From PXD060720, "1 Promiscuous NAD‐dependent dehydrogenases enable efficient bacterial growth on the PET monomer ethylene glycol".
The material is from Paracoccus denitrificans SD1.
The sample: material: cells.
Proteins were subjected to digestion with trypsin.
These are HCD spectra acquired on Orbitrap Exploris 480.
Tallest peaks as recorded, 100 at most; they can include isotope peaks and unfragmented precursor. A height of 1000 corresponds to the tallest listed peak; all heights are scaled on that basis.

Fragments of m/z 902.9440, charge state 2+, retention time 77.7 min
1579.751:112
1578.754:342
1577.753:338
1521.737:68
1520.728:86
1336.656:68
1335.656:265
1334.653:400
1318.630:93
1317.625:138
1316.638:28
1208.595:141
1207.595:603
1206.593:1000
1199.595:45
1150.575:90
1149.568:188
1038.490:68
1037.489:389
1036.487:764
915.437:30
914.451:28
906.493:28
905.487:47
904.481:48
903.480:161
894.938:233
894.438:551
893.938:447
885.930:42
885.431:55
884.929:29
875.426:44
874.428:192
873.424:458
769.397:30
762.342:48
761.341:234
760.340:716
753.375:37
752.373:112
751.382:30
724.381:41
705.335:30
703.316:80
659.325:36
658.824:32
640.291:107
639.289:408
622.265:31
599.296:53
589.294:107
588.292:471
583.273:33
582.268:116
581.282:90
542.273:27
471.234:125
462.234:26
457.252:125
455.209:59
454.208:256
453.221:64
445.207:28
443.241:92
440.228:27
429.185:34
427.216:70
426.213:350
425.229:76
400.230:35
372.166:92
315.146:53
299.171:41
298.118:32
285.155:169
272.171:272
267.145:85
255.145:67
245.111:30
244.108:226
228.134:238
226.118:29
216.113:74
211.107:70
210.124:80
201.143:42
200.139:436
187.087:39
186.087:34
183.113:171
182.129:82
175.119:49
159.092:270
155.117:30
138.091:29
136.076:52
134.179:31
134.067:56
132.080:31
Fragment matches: y1 +R at 175.119, y2 +P at 272.171, y3 +Q at 400.230, y4 +G at 457.252, y5 +M at 588.292, y6 +D at 703.316, y7 +G at 760.340, y8 +I at 873.424, y9 +Y at 1036.487, y10 +L at 1149.568, y11 +G at 1206.593, y12 +Q at 1334.653, y13 +W at 1520.728, y14 +G at 1577.753, b2 +QV at 228.134, b3 +G at 285.155, b4 +W at 471.234, b5 +Q at 599.296, b7 +GL at 769.397, y2-NH3 at 255.145, y4-NH3 at 440.228, y12-H2O at 1316.638, y12-NH3 at 1317.625, y12-H2O 2+ at 658.824, b2-H2O at 210.124, b2-NH3 at 211.107, b3-H2O at 267.145, b4-H2O at 453.221, b4-NH3 at 454.208, b5-H2O at 581.282, b5-NH3 at 582.268, b6-NH3 at 639.289, b7-H2O at 751.382, b7-NH3 at 752.373, b8-H2O at 914.451, b8-NH3 at 915.437, a2 at 200.139, a4 at 443.241, precursor-H2O 2+ at 893.938, internal QG at 186.087, internal GW-CO at 216.113, internal QP at 226.118, internal GW at 244.108, internal QGL at 299.171, internal WQ at 315.146, internal GWQ at 372.166, internal GWQG at 429.185, internal QGLY at 462.234, immonium Y at 136.076, immonium W at 159.092, a2 iso1 at 201.143, internal GW iso1 at 245.111, b4-NH3 iso1 at 455.209, b5-NH3 iso1 at 583.273, y5 iso1 at 589.294, b6-NH3 iso1 at 640.291, y12-H2O 2+ iso1 at 659.325, b7-NH3 iso1 at 753.375, y7 iso1 at 761.341, y7 iso2 at 762.342, y8 iso1 at 874.428, y8 iso2 at 875.426, precursor-H2O 2+ iso1 at 894.438, precursor-H2O 2+ iso2 at 894.938, y9 iso1 at 1037.489, y9 iso2 at 1038.490, y10 iso1 at 1150.575, y11 iso1 at 1207.595, y11 iso2 at 1208.595, y12-NH3 iso1 at 1318.630, y12 iso1 at 1335.656, y12 iso2 at 1336.656, y13 iso1 at 1521.737, y14 iso1 at 1578.754, y14 iso2 at 1579.751
Candidate peptides:
* QVGWQGLYIGDMGQPR - 99%
Mods: none
Chemical formula: C80H121N23O23S
Theoretical neutral mass: 1803.8726 Da
Protein match: Murein endopeptidase, Metallo peptidase, MEROPS family M74 (Pden_2659, A1B5F2)
Position in protein: 96-111
Protein's organism: Paracoccus denitrificans
Precursor neutral mass: 1803.873 Da
Order not shown by the fragments: Q1-V2